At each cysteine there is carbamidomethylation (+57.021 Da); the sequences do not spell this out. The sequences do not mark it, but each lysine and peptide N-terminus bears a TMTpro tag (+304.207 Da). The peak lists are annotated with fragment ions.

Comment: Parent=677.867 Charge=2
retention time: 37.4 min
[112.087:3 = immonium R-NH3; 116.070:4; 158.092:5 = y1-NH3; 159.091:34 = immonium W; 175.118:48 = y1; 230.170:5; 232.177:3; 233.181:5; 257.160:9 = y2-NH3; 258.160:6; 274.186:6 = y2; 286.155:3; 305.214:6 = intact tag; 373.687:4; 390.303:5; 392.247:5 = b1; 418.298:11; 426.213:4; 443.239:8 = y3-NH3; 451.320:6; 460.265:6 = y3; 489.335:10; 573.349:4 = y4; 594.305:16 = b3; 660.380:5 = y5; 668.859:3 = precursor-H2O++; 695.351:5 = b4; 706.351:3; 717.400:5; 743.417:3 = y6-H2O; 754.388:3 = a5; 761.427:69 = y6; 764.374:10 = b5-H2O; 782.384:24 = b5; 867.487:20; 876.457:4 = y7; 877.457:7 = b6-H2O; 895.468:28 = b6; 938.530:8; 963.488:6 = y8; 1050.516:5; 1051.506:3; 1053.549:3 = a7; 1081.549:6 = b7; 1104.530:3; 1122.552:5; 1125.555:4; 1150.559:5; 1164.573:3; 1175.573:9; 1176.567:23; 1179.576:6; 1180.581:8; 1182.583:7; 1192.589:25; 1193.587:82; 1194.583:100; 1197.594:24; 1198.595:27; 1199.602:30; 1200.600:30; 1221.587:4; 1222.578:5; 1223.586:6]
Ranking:
1) SSDTSLWVR [secure]
Modified residues: only the fixed ones | Formula: C53[13C]7H96N14[15N]2O19 | Monoisotopic mass: 1353.7213 Da | Matched intensity: 39% | Backbone bonds with an ion: 8 of 8 | Organism: Homo sapiens

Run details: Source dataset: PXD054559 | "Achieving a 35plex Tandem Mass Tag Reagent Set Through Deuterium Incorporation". The specimen is from Homo sapiens. Cell lysis in 8 M urea/EPPS, reduction (TCEP), alkylation (iodoacetamide), chloroform-methanol precipitation, Lys-C/trypsin digestion, TMTpro/TMTproD labelling with bridge channel, pooling, Sep-Pak desalting; Orbitrap Exploris 480 / Eclipse LC-MS/MS. Enzymatic digestion was performed using trypsin. Fragmented by HCD.